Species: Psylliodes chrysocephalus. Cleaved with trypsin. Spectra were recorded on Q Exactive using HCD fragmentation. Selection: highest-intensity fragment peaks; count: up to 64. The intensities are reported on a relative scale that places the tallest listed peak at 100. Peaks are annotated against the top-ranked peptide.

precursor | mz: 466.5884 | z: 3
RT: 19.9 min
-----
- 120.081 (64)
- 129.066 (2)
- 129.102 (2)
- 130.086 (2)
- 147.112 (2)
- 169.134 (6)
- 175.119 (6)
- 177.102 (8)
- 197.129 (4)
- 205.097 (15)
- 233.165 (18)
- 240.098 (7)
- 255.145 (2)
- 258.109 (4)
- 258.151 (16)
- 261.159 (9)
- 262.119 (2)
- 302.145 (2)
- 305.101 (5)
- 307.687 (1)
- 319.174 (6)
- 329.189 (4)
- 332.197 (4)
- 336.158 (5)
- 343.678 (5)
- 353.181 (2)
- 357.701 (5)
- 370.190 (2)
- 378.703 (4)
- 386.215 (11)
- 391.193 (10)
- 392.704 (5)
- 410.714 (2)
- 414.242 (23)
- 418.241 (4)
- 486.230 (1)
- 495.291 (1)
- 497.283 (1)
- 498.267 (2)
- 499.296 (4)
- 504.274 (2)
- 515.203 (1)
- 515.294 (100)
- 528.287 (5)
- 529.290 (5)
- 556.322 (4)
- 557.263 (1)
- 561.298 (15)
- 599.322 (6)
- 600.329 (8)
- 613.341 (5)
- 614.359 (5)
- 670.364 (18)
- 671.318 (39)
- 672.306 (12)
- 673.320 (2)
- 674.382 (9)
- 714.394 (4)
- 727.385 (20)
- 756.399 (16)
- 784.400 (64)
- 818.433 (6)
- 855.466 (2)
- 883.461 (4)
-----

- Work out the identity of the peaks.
  y1: 175.119
y3: 319.174
y4: 418.241
y5: 515.294
y5 2+: 258.151
y6: 614.359
y6 2+: 307.687
b4: 486.230
b5: 557.263
b6: 671.318
b6 2+: 336.158
b7: 784.400
b7 2+: 392.704
b8: 883.461
y3-NH3: 302.145
y5-H2O: 497.283
y5-NH3: 498.267
a3: 329.189
a8: 855.466
internal VP-CO: 169.134
internal VP: 197.129

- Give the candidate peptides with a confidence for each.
  AREEANIVPVGSR
Est. probability: 99%
Not ruled out: -
Probable second peptide in the scan: IFAAGAQPR, charge 2, m/z 465.76; its peaks: b2 261.159, b3 332.197, y5 528.287, y6 599.322, y7 670.364, b8 756.399